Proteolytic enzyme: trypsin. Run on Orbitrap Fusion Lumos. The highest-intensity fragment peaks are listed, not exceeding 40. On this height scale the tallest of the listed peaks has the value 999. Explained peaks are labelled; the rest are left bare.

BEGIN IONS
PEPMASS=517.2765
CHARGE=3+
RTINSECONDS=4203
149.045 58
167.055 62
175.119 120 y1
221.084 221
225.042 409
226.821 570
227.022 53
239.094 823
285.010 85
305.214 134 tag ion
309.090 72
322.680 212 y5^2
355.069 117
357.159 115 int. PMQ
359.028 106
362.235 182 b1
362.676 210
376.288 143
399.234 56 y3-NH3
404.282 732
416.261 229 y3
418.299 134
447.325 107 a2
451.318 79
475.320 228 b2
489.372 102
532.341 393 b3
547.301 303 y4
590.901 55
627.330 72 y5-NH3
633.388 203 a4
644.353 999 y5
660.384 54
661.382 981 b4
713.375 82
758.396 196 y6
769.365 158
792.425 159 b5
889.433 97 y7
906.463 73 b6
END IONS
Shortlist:
1. (tmtpro)-GLGEMNPMQLR (almost certain, 99%)
Calculated monoisotopic mass: 1548.8077 Da
Precursor mass error: -0.0 ppm
Bonds covered: 9 of 10
Observed mass: 1548.808 Da